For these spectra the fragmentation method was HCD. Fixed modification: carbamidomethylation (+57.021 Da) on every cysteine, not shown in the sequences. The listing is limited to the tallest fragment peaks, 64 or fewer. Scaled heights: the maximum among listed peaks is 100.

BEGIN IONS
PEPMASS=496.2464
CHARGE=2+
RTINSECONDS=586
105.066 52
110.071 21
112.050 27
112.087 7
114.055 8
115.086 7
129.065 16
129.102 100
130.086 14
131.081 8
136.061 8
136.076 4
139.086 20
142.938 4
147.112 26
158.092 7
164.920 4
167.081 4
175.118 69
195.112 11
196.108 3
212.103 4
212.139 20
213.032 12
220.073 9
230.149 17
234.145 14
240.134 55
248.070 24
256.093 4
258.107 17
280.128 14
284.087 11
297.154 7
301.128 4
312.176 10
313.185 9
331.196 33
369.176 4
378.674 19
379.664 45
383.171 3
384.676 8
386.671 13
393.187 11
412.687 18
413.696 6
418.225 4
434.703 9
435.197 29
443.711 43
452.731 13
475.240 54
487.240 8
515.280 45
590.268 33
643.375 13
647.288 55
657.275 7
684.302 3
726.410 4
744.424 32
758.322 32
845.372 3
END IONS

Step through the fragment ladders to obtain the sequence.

For the precursor at m/z 496.2464 in charge state 2+, the neutral mass is 990.478 Da.

From a start of water plus a proton (19.018), the y ions read from the C-terminal end:
y1 147.112: +128.094 = K
y2 234.145: +87.033 = S
y3 331.196: +97.051 = P
y4 418.225: +87.029 = S
y5 515.280: +97.055 = P
y6 643.375: +128.095 = K
y7 744.424: +101.049 = T
Gap between the last y ion and the whole peptide (MH+): 247.06 = a gap that may be C(+57.02) + S (this step gives no order)

Beginning at a proton (1.007), read the b ions from the N-terminus:
b2 248.070: +247.063 = a gap that may be C(+57.02) + S (this step gives no order)
b? 845.372: +597.302 = an unresolved gap
The last b ion falls 128.10 short of MH+ minus water, which corresponds to K

So far the sequence reads <247.063>TKPSPSK, with masses in place of the unread parts.

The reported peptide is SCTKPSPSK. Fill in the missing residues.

The gap of 247.063 is SC[+57.0215], calculated 247.063.
The whole peptide comes to 990.480 Da, against 990.478 measured.

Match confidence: 99%
Fragment matches: {"129.102": "y1-H2O", "515.280": "y5", "331.196": "y3", "744.424": "y7", "147.112": "y1", "248.070": "b2", "234.145": "y2", "130.086": "y1-NH3", "452.731": "y8 2+", "643.375": "y6", "220.073": "a2", "313.185": "y3-H2O", "487.240": "p-H2O 2+", "369.176": "internal PSPS", "418.225": "y4", "726.410": "y7-H2O", "845.372": "b8"}